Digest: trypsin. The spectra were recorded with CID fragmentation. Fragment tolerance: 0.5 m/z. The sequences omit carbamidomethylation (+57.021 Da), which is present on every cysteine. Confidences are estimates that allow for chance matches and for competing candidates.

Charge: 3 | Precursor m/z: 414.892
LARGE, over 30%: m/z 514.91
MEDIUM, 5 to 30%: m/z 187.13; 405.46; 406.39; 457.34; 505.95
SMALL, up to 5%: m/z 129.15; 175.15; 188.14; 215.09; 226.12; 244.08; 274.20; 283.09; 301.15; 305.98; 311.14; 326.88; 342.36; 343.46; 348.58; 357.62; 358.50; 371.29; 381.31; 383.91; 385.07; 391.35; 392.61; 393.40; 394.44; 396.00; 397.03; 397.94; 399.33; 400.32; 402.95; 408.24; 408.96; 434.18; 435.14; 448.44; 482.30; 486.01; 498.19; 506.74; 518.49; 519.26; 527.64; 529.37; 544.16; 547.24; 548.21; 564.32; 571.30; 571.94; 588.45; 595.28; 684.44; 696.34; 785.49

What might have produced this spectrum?
1. TIDKTHIQMR	0.99

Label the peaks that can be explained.
m/z 187.13: a2
m/z 215.09: b2
m/z 274.20: y4++
m/z 393.40: y6++
m/z 405.46: b7++
m/z 408.96: precursor-H2O+++
m/z 434.18: y3
m/z 435.14: y3 13C
m/z 457.34: y7++
m/z 514.91: y8++
m/z 547.24: y4
m/z 548.21: y4 13C
m/z 571.30: y9++
m/z 696.34: b6
m/z 785.49: y6

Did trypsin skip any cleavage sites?
Missed after K4; count 1.

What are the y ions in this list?
y3, y4, y6, y7, y8 and y9.

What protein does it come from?
tRNA uridine 5-carboxymethylaminomethyl modification enzyme MnmG (mnmG, A6QKK1), residues 71 to 80.

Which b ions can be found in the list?
b2, b6 and b7.